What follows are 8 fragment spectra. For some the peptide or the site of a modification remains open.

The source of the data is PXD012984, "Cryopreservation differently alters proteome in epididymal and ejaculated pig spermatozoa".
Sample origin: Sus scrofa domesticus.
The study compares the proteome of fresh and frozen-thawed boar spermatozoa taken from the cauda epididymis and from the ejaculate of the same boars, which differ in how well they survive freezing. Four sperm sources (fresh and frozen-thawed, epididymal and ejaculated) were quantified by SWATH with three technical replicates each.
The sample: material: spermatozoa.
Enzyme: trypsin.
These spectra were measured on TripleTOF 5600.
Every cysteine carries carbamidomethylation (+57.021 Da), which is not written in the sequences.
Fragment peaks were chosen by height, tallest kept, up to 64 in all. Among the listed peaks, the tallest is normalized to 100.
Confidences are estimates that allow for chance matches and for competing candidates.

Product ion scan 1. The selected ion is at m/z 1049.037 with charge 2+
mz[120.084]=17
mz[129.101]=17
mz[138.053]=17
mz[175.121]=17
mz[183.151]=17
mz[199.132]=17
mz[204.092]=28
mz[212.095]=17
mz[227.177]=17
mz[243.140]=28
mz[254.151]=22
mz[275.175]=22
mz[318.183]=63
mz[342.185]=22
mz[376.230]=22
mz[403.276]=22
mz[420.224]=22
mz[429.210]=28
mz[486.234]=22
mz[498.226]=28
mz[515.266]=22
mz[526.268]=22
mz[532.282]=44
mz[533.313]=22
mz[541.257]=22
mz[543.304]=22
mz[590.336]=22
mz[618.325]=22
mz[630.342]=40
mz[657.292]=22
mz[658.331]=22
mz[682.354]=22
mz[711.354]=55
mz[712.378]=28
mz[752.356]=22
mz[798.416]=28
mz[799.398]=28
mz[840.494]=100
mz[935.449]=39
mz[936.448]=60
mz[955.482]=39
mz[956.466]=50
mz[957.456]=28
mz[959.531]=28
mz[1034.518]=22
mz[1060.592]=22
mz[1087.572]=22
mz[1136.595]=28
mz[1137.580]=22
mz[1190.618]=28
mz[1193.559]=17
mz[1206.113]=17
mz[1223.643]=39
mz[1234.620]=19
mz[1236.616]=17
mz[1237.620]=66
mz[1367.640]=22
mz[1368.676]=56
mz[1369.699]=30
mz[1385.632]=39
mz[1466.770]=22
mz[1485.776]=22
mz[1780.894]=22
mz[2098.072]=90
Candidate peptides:
- FGILEGLMTTVHSYTATQK | fairly confident
Chemical formula: C94H149N23O29S
Calculated mass: 2096.0612 Da
Cleavages seen: 7 of 18
Peaks accounted for:
mz[120.084]=17 unknown
mz[129.101]=17 y1-H2O
mz[138.053]=17 unknown
mz[175.121]=17 unknown
mz[183.151]=17 unknown
mz[199.132]=17 unknown
mz[204.092]=28 unknown
mz[212.095]=17 unknown
mz[227.177]=17 unknown
mz[243.140]=28 unknown
mz[254.151]=22 unknown
mz[275.175]=22 y2
mz[318.183]=63 b3
mz[342.185]=22 unknown
mz[376.230]=22 unknown
mz[403.276]=22 unknown
mz[420.224]=22 unknown
mz[429.210]=28 unknown
mz[486.234]=22 unknown
mz[498.226]=28 unknown
mz[515.266]=22 unknown
mz[526.268]=22 unknown
mz[532.282]=44 unknown
mz[533.313]=22 unknown
mz[541.257]=22 unknown
mz[543.304]=22 unknown
mz[590.336]=22 unknown
mz[618.325]=22 unknown
mz[630.342]=40 unknown
mz[657.292]=22 unknown
mz[658.331]=22 unknown
mz[682.354]=22 unknown
mz[711.354]=55 y6
mz[712.378]=28 unknown
mz[752.356]=22 unknown
mz[798.416]=28 unknown
mz[799.398]=28 unknown
mz[840.494]=100 unknown
mz[935.449]=39 y8
mz[936.448]=60 unknown
mz[955.482]=39 unknown
mz[956.466]=50 unknown
mz[957.456]=28 unknown
mz[959.531]=28 unknown
mz[1034.518]=22 y9
mz[1060.592]=22 unknown
mz[1087.572]=22 unknown
mz[1136.595]=28 unknown
mz[1137.580]=22 unknown
mz[1190.618]=28 unknown
mz[1193.559]=17 unknown
mz[1206.113]=17 unknown
mz[1223.643]=39 unknown
mz[1234.620]=19 unknown
mz[1236.616]=17 y11
mz[1237.620]=66 unknown
mz[1367.640]=22 y12
mz[1368.676]=56 b13-H2O
mz[1369.699]=30 unknown
mz[1385.632]=39 unknown
mz[1466.770]=22 unknown
mz[1485.776]=22 unknown
mz[1780.894]=22 unknown
mz[2098.072]=90 unknown

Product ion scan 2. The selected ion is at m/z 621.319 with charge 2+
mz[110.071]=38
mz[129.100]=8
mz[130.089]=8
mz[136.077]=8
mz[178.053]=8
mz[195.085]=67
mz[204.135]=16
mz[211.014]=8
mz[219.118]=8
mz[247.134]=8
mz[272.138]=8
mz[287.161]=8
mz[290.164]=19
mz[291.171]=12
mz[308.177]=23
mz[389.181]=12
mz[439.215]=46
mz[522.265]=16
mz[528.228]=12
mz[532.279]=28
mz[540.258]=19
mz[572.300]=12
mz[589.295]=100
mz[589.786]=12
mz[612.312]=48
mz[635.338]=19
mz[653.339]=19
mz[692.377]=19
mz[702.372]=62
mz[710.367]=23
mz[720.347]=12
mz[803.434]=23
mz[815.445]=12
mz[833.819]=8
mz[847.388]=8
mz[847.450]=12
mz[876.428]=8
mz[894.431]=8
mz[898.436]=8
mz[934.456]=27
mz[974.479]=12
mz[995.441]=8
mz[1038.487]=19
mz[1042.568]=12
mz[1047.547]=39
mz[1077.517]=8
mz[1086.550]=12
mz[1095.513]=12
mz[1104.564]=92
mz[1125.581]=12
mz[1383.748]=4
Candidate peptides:
- HGLMTLGPSGSGK | confident
Chemical formula: C52H88N16O17S
Calculated mass: 1240.6234 Da
Cleavages seen: 10 of 12
Peaks accounted for:
mz[110.071]=38 H immonium
mz[129.100]=8 unknown
mz[130.089]=8 unknown
mz[136.077]=8 unknown
mz[178.053]=8 unknown
mz[195.085]=67 b2
mz[204.135]=16 y2
mz[211.014]=8 unknown
mz[219.118]=8 unknown
mz[247.134]=8 unknown
mz[272.138]=8 unknown
mz[287.161]=8 unknown
mz[290.164]=19 b3-H2O
mz[291.171]=12 y3
mz[308.177]=23 b3
mz[389.181]=12 unknown
mz[439.215]=46 b4
mz[522.265]=16 unknown
mz[528.228]=12 unknown
mz[532.279]=28 y6
mz[540.258]=19 b5
mz[572.300]=12 unknown
mz[589.295]=100 y7
mz[589.786]=12 unknown
mz[612.312]=48 prec-H2O 2+
mz[635.338]=19 b6-H2O
mz[653.339]=19 b6
mz[692.377]=19 unknown
mz[702.372]=62 y8
mz[710.367]=23 b7
mz[720.347]=12 unknown
mz[803.434]=23 y9
mz[815.445]=12 unknown
mz[833.819]=8 unknown
mz[847.388]=8 unknown
mz[847.450]=12 unknown
mz[876.428]=8 b9-H2O
mz[894.431]=8 unknown
mz[898.436]=8 unknown
mz[934.456]=27 y10
mz[974.479]=12 unknown
mz[995.441]=8 unknown
mz[1038.487]=19 b11
mz[1042.568]=12 unknown
mz[1047.547]=39 y11
mz[1077.517]=8 b12-H2O
mz[1086.550]=12 y12-H2O
mz[1095.513]=12 b12
mz[1104.564]=92 y12
mz[1125.581]=12 unknown
mz[1383.748]=4 unknown

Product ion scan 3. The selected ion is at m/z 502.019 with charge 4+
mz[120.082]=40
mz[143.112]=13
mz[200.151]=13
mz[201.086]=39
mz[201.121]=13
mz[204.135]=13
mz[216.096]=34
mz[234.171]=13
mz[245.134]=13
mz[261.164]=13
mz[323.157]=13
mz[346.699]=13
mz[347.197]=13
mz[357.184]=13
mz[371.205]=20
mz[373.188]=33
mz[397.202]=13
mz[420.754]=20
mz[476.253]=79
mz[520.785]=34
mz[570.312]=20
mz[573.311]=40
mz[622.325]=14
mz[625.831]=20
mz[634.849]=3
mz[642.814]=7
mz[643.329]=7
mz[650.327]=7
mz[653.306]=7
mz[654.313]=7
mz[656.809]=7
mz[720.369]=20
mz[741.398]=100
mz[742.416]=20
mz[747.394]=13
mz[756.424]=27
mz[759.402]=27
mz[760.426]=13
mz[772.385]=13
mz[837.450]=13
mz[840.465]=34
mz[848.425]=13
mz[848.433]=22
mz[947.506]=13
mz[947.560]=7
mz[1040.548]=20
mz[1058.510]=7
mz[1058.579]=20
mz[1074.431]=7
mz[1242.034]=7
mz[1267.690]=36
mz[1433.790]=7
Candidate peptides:
- FLSQPFQVAEVFTGHLGK | fairly confident
Chemical formula: C95H141N23O25
Calculated mass: 2004.0469 Da
Cleavages seen: 8 of 17
Peaks accounted for:
mz[120.082]=40 F immonium
mz[143.112]=13 unknown
mz[200.151]=13 unknown
mz[201.086]=39 AE internal
mz[201.121]=13 unknown
mz[204.135]=13 y2
mz[216.096]=34 unknown
mz[234.171]=13 unknown
mz[245.134]=13 unknown
mz[261.164]=13 b2
mz[323.157]=13 unknown
mz[346.699]=13 unknown
mz[347.197]=13 unknown
mz[357.184]=13 unknown
mz[371.205]=20 y7-H2O 2+
mz[373.188]=33 QPF internal
mz[397.202]=13 unknown
mz[420.754]=20 unknown
mz[476.253]=79 b4
mz[520.785]=34 y10-H2O 2+
mz[570.312]=20 y11-H2O 2+
mz[573.311]=40 b5
mz[622.325]=14 unknown
mz[625.831]=20 unknown
mz[634.849]=3 y12-NH3 2+
mz[642.814]=7 unknown
mz[643.329]=7 unknown
mz[650.327]=7 unknown
mz[653.306]=7 unknown
mz[654.313]=7 unknown
mz[656.809]=7 unknown
mz[720.369]=20 b6
mz[741.398]=100 y7-H2O
mz[742.416]=20 unknown
mz[747.394]=13 unknown
mz[756.424]=27 unknown
mz[759.402]=27 y7
mz[760.426]=13 unknown
mz[772.385]=13 unknown
mz[837.450]=13 unknown
mz[840.465]=34 y8-H2O
mz[848.425]=13 unknown
mz[848.433]=22 b7
mz[947.506]=13 b8
mz[947.560]=7 unknown
mz[1040.548]=20 y10-H2O
mz[1058.510]=7 unknown
mz[1058.579]=20 y10
mz[1074.431]=7 unknown
mz[1242.034]=7 unknown
mz[1267.690]=36 y12-H2O
mz[1433.790]=7 unknown

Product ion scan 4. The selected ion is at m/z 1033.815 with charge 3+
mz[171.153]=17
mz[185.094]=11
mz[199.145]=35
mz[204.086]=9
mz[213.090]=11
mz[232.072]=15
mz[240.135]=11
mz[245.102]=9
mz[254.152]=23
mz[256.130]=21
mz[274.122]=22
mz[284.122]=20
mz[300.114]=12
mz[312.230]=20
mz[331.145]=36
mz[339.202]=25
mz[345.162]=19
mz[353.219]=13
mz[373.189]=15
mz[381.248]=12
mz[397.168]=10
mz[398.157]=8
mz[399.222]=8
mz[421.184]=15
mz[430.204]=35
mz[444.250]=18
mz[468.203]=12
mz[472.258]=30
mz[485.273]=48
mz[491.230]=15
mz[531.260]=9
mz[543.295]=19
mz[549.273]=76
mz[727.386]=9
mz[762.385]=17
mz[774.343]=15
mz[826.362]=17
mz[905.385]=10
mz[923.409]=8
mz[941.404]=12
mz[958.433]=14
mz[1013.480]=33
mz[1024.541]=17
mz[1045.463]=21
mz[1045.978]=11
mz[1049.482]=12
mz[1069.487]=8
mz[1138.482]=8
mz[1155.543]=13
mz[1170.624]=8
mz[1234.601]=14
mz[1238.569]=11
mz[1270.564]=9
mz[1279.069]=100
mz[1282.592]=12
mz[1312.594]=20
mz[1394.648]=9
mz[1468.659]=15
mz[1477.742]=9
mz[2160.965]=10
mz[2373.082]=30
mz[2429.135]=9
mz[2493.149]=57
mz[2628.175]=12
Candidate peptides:
- VVICAPSPDAPMFVM[+15.9949]GVNEKDYNPGTM[+15.9949]K | leaning
- VVICAPSPDAPM[+15.9949]FVMGVNEKDYNPGTM[+15.9949]K | doubtful
These differ only in where the modification sits.
Peaks accounted for, taking the likeliest candidate:
mz[171.153]=17 a2
mz[185.094]=11 PS internal
mz[199.145]=35 b2
mz[204.086]=9 unknown
mz[213.090]=11 unknown
mz[232.072]=15 unknown
mz[240.135]=11 unknown
mz[245.102]=9 unknown
mz[254.152]=23 unknown
mz[256.130]=21 APS internal
mz[274.122]=22 IC internal
mz[284.122]=20 PDA internal
mz[300.114]=12 unknown
mz[312.230]=20 b3
mz[331.145]=36 unknown
mz[339.202]=25 unknown
mz[345.162]=19 unknown
mz[353.219]=13 unknown
mz[373.189]=15 VIC internal
mz[381.248]=12 unknown
mz[397.168]=10 unknown
mz[398.157]=8 unknown
mz[399.222]=8 unknown
mz[421.184]=15 unknown
mz[430.204]=35 unknown
mz[444.250]=18 unknown
mz[468.203]=12 unknown
mz[472.258]=30 b4
mz[485.273]=48 y5-CH4SO
mz[491.230]=15 unknown
mz[531.260]=9 y5-H2O
mz[543.295]=19 b5
mz[549.273]=76 y5
mz[727.386]=9 b7
mz[762.385]=17 unknown
mz[774.343]=15 unknown
mz[826.362]=17 y7
mz[905.385]=10 unknown
mz[923.409]=8 y8-H2O
mz[941.404]=12 y8
mz[958.433]=14 unknown
mz[1013.480]=33 unknown
mz[1024.541]=17 unknown
mz[1045.463]=21 y18 2+
mz[1045.978]=11 unknown
mz[1049.482]=12 unknown
mz[1069.487]=8 y9
mz[1138.482]=8 unknown
mz[1155.543]=13 unknown
mz[1170.624]=8 unknown
mz[1234.601]=14 unknown
mz[1238.569]=11 b12
mz[1270.564]=9 y23-NH3 2+
mz[1279.069]=100 y23 2+
mz[1282.592]=12 unknown
mz[1312.594]=20 y11
mz[1394.648]=9 y12-NH3
mz[1468.659]=15 y13
mz[1477.742]=9 unknown
mz[2160.965]=10 y19
mz[2373.082]=30 y21
mz[2429.135]=9 unknown
mz[2493.149]=57 y23-CH4SO
mz[2628.175]=12 y24

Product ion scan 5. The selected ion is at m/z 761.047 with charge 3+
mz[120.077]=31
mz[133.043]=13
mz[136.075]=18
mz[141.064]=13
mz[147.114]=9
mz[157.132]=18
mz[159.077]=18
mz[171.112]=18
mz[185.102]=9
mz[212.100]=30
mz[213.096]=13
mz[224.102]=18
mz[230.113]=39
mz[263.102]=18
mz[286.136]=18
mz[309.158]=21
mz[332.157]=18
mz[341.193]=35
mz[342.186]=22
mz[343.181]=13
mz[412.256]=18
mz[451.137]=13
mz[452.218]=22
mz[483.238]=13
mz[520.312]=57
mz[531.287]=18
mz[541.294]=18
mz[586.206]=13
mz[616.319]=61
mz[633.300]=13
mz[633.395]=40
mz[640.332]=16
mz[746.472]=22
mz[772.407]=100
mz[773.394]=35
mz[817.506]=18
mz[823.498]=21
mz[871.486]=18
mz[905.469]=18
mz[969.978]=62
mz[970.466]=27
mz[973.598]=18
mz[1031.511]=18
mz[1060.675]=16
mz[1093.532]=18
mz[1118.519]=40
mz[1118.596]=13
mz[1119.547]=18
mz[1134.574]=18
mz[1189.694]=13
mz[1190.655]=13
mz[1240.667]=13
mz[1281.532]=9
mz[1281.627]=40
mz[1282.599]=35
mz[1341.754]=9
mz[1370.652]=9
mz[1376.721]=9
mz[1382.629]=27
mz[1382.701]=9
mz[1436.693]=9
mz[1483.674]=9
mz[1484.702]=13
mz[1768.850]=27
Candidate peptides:
- GTAIGIDLGTTYSCVGVFQHGK | confident
Chemical formula: C100H157N27O32S
Calculated mass: 2280.1209 Da
Cleavages seen: 14 of 21
Species: Sus scrofa
Peaks accounted for:
mz[120.077]=31 unknown
mz[133.043]=13 C(cam) immonium
mz[136.075]=18 Y immonium
mz[141.064]=13 b2-H2O
mz[147.114]=9 y1
mz[157.132]=18 unknown
mz[159.077]=18 b2
mz[171.112]=18 IG internal
mz[185.102]=9 unknown
mz[212.100]=30 b3-H2O
mz[213.096]=13 unknown
mz[224.102]=18 unknown
mz[230.113]=39 b3
mz[263.102]=18 unknown
mz[286.136]=18 unknown
mz[309.158]=21 unknown
mz[332.157]=18 unknown
mz[341.193]=35 y3
mz[342.186]=22 unknown
mz[343.181]=13 unknown
mz[412.256]=18 unknown
mz[451.137]=13 unknown
mz[452.218]=22 y4-NH3
mz[483.238]=13 unknown
mz[520.312]=57 unknown
mz[531.287]=18 unknown
mz[541.294]=18 unknown
mz[586.206]=13 unknown
mz[616.319]=61 y5
mz[633.300]=13 unknown
mz[633.395]=40 unknown
mz[640.332]=16 unknown
mz[746.472]=22 unknown
mz[772.407]=100 y7
mz[773.394]=35 unknown
mz[817.506]=18 unknown
mz[823.498]=21 unknown
mz[871.486]=18 y8
mz[905.469]=18 unknown
mz[969.978]=62 y18 2+
mz[970.466]=27 unknown
mz[973.598]=18 unknown
mz[1031.511]=18 y9
mz[1060.675]=16 unknown
mz[1093.532]=18 unknown
mz[1118.519]=40 y10
mz[1118.596]=13 unknown
mz[1119.547]=18 unknown
mz[1134.574]=18 unknown
mz[1189.694]=13 unknown
mz[1190.655]=13 unknown
mz[1240.667]=13 unknown
mz[1281.532]=9 unknown
mz[1281.627]=40 y11
mz[1282.599]=35 unknown
mz[1341.754]=9 unknown
mz[1370.652]=9 unknown
mz[1376.721]=9 unknown
mz[1382.629]=27 y12
mz[1382.701]=9 unknown
mz[1436.693]=9 unknown
mz[1483.674]=9 y13
mz[1484.702]=13 unknown
mz[1768.850]=27 y16

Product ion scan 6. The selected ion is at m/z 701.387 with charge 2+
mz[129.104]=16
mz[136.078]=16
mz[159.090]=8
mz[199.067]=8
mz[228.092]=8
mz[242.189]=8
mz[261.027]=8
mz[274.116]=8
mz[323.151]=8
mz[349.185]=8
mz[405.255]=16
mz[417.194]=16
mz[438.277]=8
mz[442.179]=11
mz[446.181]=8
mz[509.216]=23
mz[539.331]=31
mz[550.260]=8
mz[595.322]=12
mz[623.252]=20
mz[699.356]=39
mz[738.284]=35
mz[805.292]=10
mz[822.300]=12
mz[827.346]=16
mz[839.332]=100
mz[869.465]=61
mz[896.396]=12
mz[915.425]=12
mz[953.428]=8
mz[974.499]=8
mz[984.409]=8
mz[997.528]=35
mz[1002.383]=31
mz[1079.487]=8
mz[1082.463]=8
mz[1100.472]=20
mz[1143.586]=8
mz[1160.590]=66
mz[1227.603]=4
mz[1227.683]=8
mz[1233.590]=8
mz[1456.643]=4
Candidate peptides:
- LKYQGLCPPVAR | fairly confident
Chemical formula: C63H104N18O16S
Calculated mass: 1400.7598 Da
Cleavages seen: 5 of 11
Peaks accounted for:
mz[129.104]=16 unknown
mz[136.078]=16 Y immonium
mz[159.090]=8 unknown
mz[199.067]=8 unknown
mz[228.092]=8 unknown
mz[242.189]=8 b2
mz[261.027]=8 unknown
mz[274.116]=8 unknown
mz[323.151]=8 unknown
mz[349.185]=8 unknown
mz[405.255]=16 b3
mz[417.194]=16 unknown
mz[438.277]=8 unknown
mz[442.179]=11 unknown
mz[446.181]=8 unknown
mz[509.216]=23 unknown
mz[539.331]=31 y5
mz[550.260]=8 unknown
mz[595.322]=12 unknown
mz[623.252]=20 unknown
mz[699.356]=39 y6
mz[738.284]=35 unknown
mz[805.292]=10 unknown
mz[822.300]=12 unknown
mz[827.346]=16 unknown
mz[839.332]=100 unknown
mz[869.465]=61 y8
mz[896.396]=12 unknown
mz[915.425]=12 unknown
mz[953.428]=8 unknown
mz[974.499]=8 unknown
mz[984.409]=8 unknown
mz[997.528]=35 y9
mz[1002.383]=31 unknown
mz[1079.487]=8 unknown
mz[1082.463]=8 unknown
mz[1100.472]=20 unknown
mz[1143.586]=8 unknown
mz[1160.590]=66 y10
mz[1227.603]=4 unknown
mz[1227.683]=8 unknown
mz[1233.590]=8 unknown
mz[1456.643]=4 unknown

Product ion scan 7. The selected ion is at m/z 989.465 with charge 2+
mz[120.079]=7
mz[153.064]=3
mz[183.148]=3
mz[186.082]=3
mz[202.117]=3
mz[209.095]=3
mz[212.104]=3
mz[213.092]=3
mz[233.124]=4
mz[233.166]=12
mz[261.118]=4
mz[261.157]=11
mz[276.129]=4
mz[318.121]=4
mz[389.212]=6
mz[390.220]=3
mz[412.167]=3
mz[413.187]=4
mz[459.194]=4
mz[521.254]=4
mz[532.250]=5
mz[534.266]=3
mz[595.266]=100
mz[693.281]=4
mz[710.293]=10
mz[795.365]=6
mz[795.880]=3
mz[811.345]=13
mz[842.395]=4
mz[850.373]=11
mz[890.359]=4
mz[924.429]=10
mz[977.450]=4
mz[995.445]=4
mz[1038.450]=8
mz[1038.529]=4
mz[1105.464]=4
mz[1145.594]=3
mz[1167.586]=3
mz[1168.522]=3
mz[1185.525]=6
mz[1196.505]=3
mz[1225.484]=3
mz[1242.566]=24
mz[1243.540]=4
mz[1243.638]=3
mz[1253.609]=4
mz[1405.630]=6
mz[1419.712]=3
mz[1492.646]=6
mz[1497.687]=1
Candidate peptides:
- LFQPSYGFNLTDPYCR | confident
Chemical formula: C91H128N22O26S
Calculated mass: 1976.9091 Da
Cleavages seen: 11 of 15
Peaks accounted for:
mz[120.079]=7 F immonium
mz[153.064]=3 unknown
mz[183.148]=3 unknown
mz[186.082]=3 unknown
mz[202.117]=3 unknown
mz[209.095]=3 unknown
mz[212.104]=3 unknown
mz[213.092]=3 unknown
mz[233.124]=4 unknown
mz[233.166]=12 a2
mz[261.118]=4 unknown
mz[261.157]=11 b2
mz[276.129]=4 unknown
mz[318.121]=4 y2-NH3
mz[389.212]=6 b3
mz[390.220]=3 unknown
mz[412.167]=3 unknown
mz[413.187]=4 unknown
mz[459.194]=4 unknown
mz[521.254]=4 unknown
mz[532.250]=5 unknown
mz[534.266]=3 unknown
mz[595.266]=100 y4
mz[693.281]=4 unknown
mz[710.293]=10 y5
mz[795.365]=6 y13 2+
mz[795.880]=3 unknown
mz[811.345]=13 y6
mz[842.395]=4 unknown
mz[850.373]=11 y14-H2O 2+
mz[890.359]=4 unknown
mz[924.429]=10 y7
mz[977.450]=4 unknown
mz[995.445]=4 unknown
mz[1038.450]=8 y8
mz[1038.529]=4 unknown
mz[1105.464]=4 unknown
mz[1145.594]=3 unknown
mz[1167.586]=3 b10
mz[1168.522]=3 y9-NH3
mz[1185.525]=6 y9
mz[1196.505]=3 unknown
mz[1225.484]=3 unknown
mz[1242.566]=24 y10
mz[1243.540]=4 unknown
mz[1243.638]=3 unknown
mz[1253.609]=4 unknown
mz[1405.630]=6 y11
mz[1419.712]=3 unknown
mz[1492.646]=6 y12
mz[1497.687]=1 unknown

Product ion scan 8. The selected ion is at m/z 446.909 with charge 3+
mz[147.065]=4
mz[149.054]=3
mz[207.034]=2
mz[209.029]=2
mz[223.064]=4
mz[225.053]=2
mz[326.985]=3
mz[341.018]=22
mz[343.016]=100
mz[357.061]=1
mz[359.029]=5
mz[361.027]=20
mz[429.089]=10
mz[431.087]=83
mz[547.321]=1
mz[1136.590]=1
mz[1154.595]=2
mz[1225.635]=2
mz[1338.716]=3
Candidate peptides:
- LAQDGAHVVVSSR | fairly confident
Chemical formula: C56H95N19O19
Calculated mass: 1337.7052 Da
Cleavages seen: 3 of 12
Peaks accounted for:
mz[147.065]=4 unknown
mz[149.054]=3 unknown
mz[207.034]=2 unknown
mz[209.029]=2 unknown
mz[223.064]=4 unknown
mz[225.053]=2 unknown
mz[326.985]=3 unknown
mz[341.018]=22 unknown
mz[343.016]=100 unknown
mz[357.061]=1 unknown
mz[359.029]=5 unknown
mz[361.027]=20 unknown
mz[429.089]=10 unknown
mz[431.087]=83 unknown
mz[547.321]=1 y5
mz[1136.590]=1 y11-H2O
mz[1154.595]=2 y11
mz[1225.635]=2 y12
mz[1338.716]=3 prec